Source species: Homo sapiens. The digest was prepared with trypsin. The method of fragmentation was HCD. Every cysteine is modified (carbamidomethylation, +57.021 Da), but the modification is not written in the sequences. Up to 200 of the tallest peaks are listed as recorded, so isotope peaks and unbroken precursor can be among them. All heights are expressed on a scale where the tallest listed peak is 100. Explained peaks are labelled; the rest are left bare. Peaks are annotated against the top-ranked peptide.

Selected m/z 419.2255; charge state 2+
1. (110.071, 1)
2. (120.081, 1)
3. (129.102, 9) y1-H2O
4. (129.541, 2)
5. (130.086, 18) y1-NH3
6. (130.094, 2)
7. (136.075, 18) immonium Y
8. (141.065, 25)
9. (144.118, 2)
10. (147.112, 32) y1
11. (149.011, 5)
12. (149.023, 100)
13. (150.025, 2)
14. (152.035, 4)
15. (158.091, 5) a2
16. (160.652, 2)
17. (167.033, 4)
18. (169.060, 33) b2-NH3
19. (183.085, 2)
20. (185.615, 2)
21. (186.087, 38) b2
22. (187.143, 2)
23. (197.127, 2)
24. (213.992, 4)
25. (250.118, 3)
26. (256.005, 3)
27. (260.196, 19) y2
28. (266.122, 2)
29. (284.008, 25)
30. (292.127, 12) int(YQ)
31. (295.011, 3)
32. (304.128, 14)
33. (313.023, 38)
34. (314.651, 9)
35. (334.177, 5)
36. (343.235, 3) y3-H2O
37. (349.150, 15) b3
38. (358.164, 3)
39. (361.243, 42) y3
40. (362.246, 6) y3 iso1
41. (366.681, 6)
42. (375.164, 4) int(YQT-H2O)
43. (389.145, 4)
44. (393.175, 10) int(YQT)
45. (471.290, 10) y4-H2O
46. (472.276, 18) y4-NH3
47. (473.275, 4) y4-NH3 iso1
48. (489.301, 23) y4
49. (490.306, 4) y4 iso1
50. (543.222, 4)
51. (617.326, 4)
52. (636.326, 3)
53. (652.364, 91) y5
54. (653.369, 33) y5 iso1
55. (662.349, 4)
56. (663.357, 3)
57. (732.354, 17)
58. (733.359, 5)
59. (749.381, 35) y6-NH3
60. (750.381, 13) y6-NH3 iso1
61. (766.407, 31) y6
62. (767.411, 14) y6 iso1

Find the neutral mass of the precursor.
836.436 Da, which is the difference m/z − 1.00728 multiplied by 2.

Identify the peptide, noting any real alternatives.
- ANYQTLK: firm, 99%

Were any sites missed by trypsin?
None.

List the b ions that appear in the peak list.
b2 and b3.

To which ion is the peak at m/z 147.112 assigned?
Peak at m/z 147.112, assigned y1: the last residue (K), charge 1+.

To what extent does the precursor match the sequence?
Since the calculated m/z is 419.2269, the error works out to -3.3 ppm.